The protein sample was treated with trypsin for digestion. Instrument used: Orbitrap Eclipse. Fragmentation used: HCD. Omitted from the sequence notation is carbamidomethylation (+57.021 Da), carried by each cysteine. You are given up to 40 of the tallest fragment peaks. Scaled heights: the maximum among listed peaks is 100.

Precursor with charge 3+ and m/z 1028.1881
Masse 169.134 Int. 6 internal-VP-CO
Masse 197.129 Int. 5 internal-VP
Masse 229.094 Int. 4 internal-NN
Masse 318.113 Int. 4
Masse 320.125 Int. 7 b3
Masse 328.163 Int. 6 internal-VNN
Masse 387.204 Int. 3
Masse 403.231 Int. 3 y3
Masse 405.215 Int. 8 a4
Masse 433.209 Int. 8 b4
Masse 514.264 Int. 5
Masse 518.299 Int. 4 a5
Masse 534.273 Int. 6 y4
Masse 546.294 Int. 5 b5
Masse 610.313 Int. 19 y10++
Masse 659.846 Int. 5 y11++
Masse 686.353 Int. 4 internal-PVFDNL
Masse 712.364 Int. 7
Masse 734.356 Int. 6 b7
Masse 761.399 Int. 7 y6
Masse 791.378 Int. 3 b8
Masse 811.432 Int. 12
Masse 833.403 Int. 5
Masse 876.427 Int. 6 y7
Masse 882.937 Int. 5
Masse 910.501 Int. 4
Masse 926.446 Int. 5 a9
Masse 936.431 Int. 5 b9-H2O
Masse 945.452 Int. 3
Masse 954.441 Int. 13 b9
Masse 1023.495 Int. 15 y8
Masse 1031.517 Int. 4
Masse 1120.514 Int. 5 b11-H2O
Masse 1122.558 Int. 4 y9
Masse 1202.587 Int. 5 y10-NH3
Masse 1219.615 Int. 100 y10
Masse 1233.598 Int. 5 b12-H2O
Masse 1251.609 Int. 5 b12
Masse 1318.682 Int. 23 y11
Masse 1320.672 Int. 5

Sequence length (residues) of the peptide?
Residue count: 28.

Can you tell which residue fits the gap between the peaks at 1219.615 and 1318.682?
A gap of 99.067 fits valine (V), residue mass 99.068.

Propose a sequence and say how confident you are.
{"FDGILGMGYPSISVNNVVPVFDNLMQQK": "confident, 99%"}

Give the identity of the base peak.
mz=1219.615; ion=y10; description=the last 10 residues (PVFDNLMQQK), charge 1+

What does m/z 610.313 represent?
What appears at m/z 610.313 is y10++, namely the last 10 residues (PVFDNLMQQK), charge 2+.

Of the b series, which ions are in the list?
b3, b4, b5, b7, b8, b9 and b12.